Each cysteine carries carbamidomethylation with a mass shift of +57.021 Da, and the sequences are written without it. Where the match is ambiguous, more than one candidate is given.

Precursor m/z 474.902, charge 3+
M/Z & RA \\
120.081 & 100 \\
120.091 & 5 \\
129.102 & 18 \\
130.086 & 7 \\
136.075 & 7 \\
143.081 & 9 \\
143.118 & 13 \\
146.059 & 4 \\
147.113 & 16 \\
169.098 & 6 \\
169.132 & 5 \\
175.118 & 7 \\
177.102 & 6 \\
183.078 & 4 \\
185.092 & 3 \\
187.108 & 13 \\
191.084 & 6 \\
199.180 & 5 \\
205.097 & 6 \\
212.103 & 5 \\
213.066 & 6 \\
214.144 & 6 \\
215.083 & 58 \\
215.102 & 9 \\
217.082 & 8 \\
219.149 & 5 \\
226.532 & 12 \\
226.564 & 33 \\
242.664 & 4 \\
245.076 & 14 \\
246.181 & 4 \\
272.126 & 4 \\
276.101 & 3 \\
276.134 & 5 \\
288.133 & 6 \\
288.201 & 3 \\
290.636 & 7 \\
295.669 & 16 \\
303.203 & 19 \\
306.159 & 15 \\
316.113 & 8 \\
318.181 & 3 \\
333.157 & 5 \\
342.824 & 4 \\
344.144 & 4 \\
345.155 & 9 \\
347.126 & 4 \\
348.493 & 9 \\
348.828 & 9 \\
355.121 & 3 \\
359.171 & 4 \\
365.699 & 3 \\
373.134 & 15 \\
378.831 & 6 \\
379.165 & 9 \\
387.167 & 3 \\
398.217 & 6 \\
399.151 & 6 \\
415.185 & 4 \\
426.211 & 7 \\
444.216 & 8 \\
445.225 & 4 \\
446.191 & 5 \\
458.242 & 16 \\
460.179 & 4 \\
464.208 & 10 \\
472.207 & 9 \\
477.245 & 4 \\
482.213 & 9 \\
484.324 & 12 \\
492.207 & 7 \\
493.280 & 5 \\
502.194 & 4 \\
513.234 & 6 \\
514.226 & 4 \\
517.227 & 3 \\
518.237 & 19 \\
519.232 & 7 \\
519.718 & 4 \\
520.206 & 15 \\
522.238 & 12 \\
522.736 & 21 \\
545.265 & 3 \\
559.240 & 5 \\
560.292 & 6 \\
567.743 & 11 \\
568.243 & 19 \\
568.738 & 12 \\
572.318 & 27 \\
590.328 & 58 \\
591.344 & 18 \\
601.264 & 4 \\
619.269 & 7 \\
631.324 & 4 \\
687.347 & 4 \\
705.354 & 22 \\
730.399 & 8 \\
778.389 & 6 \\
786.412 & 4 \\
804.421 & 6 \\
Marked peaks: 120.08 imm(F) | 590.33 y5 | 705.35 y6 | 303.20 y3 | 129.10 y1-H2O | 295.67 y5++ | 147.11 y1 | 373.13 internal DEAG | 187.11 a2 | 345.16 internal PW[+3.9949]G | 215.10 b2 | 472.21 b5 | 316.11 internal DEA | 619.27 b6 | 130.09 y1-NH3 | 804.42 y7 | 493.28 y4 | 276.13 internal AGF | 415.19 b4 | 460.18 internal DPW[+3.9949]G | 246.18 y2 | 601.26 b6-H2O | 344.14 b3 | 786.41 y7-H2O | 687.35 y6-H2O
Rank 1: VDEAGFVDPW[+3.9949]GVK
Certainty: good
Modifications: oxidation to kynurenine on W10
Molecular formula: C65H95N15O21
Monoisotopic mass: 1421.6827 Da
Matched intensity: 36%
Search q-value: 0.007
Protein: Uncharacterized protein (Ferpe_1343, H9UD27)
Taxon: Fervidobacterium pennivorans
Precursor neutral mass: 1421.684 Da
Order taken from the database: V1-D2

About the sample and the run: The material is from Fervidobacterium pennivorans DSM 9078. The sample: strain: DSM 9078; genome: CP003260. Digestion of the proteins employed trypsin. These spectra were measured on Orbitrap Exploris 480.